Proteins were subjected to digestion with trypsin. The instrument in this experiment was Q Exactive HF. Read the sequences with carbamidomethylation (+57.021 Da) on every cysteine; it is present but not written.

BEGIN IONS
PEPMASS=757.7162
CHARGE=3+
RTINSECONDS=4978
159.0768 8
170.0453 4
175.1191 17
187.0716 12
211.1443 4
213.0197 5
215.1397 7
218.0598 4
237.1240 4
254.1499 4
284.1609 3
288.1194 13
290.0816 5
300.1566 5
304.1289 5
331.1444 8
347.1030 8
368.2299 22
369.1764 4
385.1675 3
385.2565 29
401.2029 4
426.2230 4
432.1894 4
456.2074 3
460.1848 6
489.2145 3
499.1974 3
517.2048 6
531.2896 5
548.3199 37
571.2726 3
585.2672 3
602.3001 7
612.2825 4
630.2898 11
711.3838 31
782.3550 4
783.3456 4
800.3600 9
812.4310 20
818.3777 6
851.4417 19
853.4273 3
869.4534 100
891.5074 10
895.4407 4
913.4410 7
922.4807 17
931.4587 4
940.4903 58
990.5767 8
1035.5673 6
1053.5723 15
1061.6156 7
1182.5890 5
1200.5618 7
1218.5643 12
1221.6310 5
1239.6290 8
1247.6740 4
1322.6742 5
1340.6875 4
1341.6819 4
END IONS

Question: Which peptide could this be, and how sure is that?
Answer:
- LGCEGLSTLTGELAGTYYPLR	almost certain

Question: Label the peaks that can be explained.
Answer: int. TG 159.0768; y1 175.1191; int. EG 187.0716; int. PL 211.1443; int. TL 215.1397; int. GC 218.0598; int. TGE 288.1194; int. CE 290.0816; int. EGL 300.1566; b3 331.1444; int. GCE 347.1030; y3-NH3 368.2299; y3 385.2565; int. LTGE 401.2029; y7-H2O++ 426.2230; a4 432.1894; b4 460.1848; a5 489.2145; b5-H2O 499.1974; b5 517.2048; y4-NH3 531.2896; y4 548.3199; a6 602.3001; b6-H2O 612.2825; b6 630.2898; y5 711.3838; b8-H2O 800.3600; y6 812.4310; b8 818.3777; y7-H2O 851.4417; y7 869.4534; b9-H2O 913.4410; y8-H2O 922.4807; b9 931.4587; y8 940.4903; y9-H2O 1035.5673; y9 1053.5723; b12-H2O 1200.5618; b12 1218.5643; y11-H2O 1221.6310; y11 1239.6290; y12-H2O 1322.6742; y12 1340.6875; y12 isotope 1341.6819

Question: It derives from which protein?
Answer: Arginine kinase (DPMN_045310, A0A9D4I1A3), residues 204 to 224.

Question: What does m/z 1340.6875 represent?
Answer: Peak at m/z 1340.6875, assigned y12: the last 12 residues (TGELAGTYYPLR), charge 1+.

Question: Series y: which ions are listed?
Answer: y1, y3, y4, y5, y6, y7, y8, y9, y11 and y12.